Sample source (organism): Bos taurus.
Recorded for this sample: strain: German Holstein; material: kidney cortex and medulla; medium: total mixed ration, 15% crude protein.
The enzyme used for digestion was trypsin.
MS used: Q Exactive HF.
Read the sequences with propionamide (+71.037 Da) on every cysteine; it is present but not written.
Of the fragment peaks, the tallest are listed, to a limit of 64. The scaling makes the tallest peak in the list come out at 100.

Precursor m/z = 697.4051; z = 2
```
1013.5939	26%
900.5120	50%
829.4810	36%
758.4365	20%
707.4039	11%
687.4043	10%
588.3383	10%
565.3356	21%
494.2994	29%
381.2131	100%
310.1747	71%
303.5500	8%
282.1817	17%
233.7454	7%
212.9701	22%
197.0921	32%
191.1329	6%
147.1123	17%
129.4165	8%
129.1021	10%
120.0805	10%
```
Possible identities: {"[Formyl]-APLAIAAAVEQALK": "90%"}
Molecular formula: C63H108N16O19
Precursor error: -1.4 ppm
Backbone bonds with an ion: 9 of 13
From protein: Peroxisomal 2,4-dienoyl-CoA reductase [(3E)-enoyl-CoA-producing] (DECR2, Q3ZBW6)
Taxon: Bos taurus
Order taken from the database: A1-P2, E10-L13
Explained peaks:
| m/z | ion |
|---|---|
| 147.1123 | y1 |
| 588.3383 | y5 |
| 687.4043 | y6 |
| 758.4365 | y7 |
| 829.4810 | y8 |
| 900.5120 | y9 |
| 1013.5939 | y10 |
| 197.0921 | b2 |
| 310.1747 | b3 |
| 381.2131 | b4 |
| 494.2994 | b5 |
| 565.3356 | b6 |
| 707.4039 | b8 |
| 129.1021 | y1-H2O |
| 282.1817 | a3 |